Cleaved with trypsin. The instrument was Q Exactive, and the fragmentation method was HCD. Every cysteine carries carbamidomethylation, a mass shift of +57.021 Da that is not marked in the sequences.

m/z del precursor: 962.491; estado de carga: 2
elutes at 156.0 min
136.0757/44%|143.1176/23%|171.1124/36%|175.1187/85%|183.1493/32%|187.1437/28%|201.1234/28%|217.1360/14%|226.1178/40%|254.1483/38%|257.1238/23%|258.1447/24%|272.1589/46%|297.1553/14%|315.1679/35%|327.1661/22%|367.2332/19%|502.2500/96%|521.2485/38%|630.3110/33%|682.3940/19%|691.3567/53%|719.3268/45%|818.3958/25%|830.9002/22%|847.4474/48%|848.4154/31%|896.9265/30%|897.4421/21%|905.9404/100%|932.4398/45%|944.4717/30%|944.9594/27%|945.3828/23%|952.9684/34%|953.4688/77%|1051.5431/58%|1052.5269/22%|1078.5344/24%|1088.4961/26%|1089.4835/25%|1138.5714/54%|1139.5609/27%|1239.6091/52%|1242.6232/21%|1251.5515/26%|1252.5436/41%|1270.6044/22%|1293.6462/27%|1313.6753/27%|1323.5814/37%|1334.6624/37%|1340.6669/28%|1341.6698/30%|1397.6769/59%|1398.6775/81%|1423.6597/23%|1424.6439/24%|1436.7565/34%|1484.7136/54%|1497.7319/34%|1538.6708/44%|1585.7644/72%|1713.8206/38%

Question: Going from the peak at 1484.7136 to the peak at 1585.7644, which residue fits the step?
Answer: The gap equals 101.0508 and corresponds to threonine (T), which has a residue mass of 101.0477.

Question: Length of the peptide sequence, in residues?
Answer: 19 residues.

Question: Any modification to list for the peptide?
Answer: Negative.

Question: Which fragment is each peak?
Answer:
mz,ion
905.9404,y_18(2+)
175.1187,y_1
1398.6775,y_14 isotope
953.4688,p-H2O(2+)
1585.7644,y_16
1397.6769,y_14
1051.5431,y_10
1138.5714,y_11
1484.7136,y_15
691.3567,y_6
1239.6091,y_12
847.4474,y_8
521.2485,y_4
1713.8206,y_17
183.1493,a_2
848.4154,y_17-H2O(2+)
896.9265,y_18-H2O(2+)
1341.6698,y_13 isotope
1340.6669,y_13
258.1447,internal-GLS
327.1661,internal-PQT
897.4421,y_18-NH3(2+)

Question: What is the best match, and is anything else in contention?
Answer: LPQTSGTTSGFGVGLSVCR, fairly confident

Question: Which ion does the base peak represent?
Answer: m/z 905.9404 corresponds to y_18(2+), i.e. the last 18 residues (PQTSGTTSGFGVGLSVCR), charge 2+.

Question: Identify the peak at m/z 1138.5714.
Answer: The peak at m/z 1138.5714 comes from y_11, that is, the last 11 residues (SGFGVGLSVCR), charge 1+.

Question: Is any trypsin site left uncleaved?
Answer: No missed cleavages.